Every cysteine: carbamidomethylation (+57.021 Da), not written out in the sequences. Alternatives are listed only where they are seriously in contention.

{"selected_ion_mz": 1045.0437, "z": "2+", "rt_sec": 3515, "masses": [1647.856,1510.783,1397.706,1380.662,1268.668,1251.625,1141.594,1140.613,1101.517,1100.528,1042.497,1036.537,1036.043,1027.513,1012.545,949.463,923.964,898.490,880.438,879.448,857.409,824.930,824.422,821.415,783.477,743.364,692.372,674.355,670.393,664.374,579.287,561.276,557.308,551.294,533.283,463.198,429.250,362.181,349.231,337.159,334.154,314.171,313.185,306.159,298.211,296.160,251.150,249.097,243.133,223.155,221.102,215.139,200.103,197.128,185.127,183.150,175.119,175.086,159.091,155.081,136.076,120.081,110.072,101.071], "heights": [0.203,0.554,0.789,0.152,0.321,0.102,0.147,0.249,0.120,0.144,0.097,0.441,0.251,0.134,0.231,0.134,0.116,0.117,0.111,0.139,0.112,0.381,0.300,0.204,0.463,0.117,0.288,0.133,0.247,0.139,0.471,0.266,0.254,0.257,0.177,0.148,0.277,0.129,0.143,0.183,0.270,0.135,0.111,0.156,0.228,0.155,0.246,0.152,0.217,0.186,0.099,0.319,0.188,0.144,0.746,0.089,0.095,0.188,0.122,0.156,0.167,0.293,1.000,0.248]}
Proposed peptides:
1. EIAQHLEQQNDLLQMIR(+10) (confidence 0.99)
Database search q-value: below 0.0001; From protein: Nuclear apoptosis-inducing factor 1 (NAIF1, Q69YI7); Location: 242-258; Taxon: Homo sapiens; Observed mass: 2088.073 Da; Residues whose order the peaks leave open: E1-I2, N10-D11
Peaks accounted for:
* 185.127 = y1 +R(+10)
* 298.211 = y2 +I
* 429.250 = y3 +M
* 557.308 = y4 +Q
* 670.393 = y5 +L
* 783.477 = y6 +L
* 1012.545 = y8 +ND
* 1140.613 = y9 +Q
* 1268.668 = y10 +Q
* 1397.706 = y11 +E
* 1510.783 = y12 +L
* 1647.856 = y13 +H
* 824.422 = y13++
* 923.964 = y15++ +AQ
* 243.133 = b2 +EI
* 314.171 = b3 +A
* 579.287 = b5 +QH
* 692.372 = b6 +L
* 821.415 = b7 +E
* 949.463 = b8 +Q
* 1251.625 = y10-NH3
* 1380.662 = y11-NH3
* 879.448 = y14-H2O++
* 296.160 = b3-H2O
* 561.276 = b5-H2O
* 674.355 = b6-H2O
* 215.139 = a2
* 551.294 = a5
* 664.374 = a6
* 1036.043 = prec-H2O++
* 1036.537 = prec-NH3++
* 200.103 = int AQ
* 223.155 = int HL-CO
* 251.150 = int HL
* 313.185 = int IAQ
* 337.159 = int AQH
* 101.071 = imm Q
* 110.072 = imm H
* 824.930 = y13++ iso1

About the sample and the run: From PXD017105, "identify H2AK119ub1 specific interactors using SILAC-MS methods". The material is from Homo sapiens. Proteolytic enzyme: trypsin. Instrument = Q Exactive; fragmentation = HCD.